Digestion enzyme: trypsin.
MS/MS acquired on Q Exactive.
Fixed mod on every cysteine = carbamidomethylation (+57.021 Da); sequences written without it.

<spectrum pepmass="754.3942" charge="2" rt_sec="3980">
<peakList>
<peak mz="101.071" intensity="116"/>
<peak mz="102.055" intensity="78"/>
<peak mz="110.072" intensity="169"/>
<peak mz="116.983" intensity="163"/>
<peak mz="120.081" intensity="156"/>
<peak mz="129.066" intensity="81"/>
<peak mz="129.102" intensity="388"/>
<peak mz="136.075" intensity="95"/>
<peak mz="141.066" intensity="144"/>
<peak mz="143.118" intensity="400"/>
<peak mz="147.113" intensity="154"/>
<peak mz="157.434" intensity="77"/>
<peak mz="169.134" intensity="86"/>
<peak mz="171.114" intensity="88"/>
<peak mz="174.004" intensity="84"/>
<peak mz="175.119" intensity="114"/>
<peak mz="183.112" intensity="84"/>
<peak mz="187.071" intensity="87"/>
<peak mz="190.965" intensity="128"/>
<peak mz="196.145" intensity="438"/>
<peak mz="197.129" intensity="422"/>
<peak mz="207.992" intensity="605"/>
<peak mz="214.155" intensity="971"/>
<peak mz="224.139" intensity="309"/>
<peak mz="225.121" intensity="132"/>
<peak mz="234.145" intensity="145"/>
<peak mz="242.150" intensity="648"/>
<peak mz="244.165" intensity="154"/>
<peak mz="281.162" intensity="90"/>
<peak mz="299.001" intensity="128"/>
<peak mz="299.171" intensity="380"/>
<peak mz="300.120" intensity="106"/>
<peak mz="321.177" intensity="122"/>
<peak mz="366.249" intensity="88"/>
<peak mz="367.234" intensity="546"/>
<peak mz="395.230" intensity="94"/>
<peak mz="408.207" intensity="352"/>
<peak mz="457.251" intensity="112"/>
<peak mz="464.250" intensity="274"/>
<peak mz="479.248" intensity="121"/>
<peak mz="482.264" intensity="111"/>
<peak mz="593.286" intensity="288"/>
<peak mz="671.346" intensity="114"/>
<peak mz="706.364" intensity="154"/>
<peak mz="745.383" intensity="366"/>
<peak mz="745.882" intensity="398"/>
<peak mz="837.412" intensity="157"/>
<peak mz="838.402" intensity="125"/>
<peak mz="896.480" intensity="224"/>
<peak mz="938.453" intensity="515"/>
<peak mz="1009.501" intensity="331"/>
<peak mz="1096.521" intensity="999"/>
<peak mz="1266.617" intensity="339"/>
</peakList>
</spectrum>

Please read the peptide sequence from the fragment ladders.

The precursor has m/z 754.3942 and charge 2+, which gives a neutral mass of 1506.774 Da.

y ladder, read from the C-terminal end, beginning with water plus a proton (19.018):
y1 147.113: +128.095 = K
y2 234.145: +87.032 = S
y3 321.177: +87.032 = S
y4 408.207: +87.030 = S
y5 479.248: +71.041 = A
y6 593.286: +114.038 = N
y7 706.364: +113.078 = L/I
y8 837.412: +131.048 = M
y9 938.453: +101.041 = T
y10 1009.501: +71.048 = A
y11 1096.521: +87.020 = S
y13 1266.617: +170.096 = a mass that would fit A + V, or G + L/I
The gap from the last y ion to the whole peptide (MH+) is 241.16, which corresponds to a mass that would fit K + L/I

Start at 1.007 (a proton) and follow the b series from the N-terminus:
b2 242.150: +241.143 = a mass that would fit L/I + Q
b3 299.171: +57.021 = G

Across the two ladders, b 299.171 to the complement of y 1096.521: 113.10 = L/I

Sequence with mass gaps: {241.143}GLSATMLNASSSK. Read L as L or I.

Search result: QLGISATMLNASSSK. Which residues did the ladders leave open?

- QL: calculated 241.143, observed 241.143
The whole peptide comes to 1506.771 Da, against 1506.774 measured.

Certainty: high
Marked peaks: 101.071 (a1) | 129.102 (y1-H2O) | 143.118 (LG-CO internal) | 147.113 (y1) | 171.114 (LG internal) | 214.155 (a2) | 224.139 (b2-H2O) | 225.121 (b2-NH3) | 234.145 (y2) | 242.150 (b2) | 281.162 (b3-H2O) | 299.171 (b3) | 321.177 (y3) | 395.230 (b4-NH3) | 408.207 (y4) | 479.248 (y5) | 482.264 (b5-NH3) | 593.286 (y6) | 706.364 (y7) | 745.383 (prec-H2O(2+)) | 745.882 (prec-NH3(2+)) | 837.412 (y8) | 938.453 (y9) | 1009.501 (y10) | 1096.521 (y11) | 1266.617 (y13)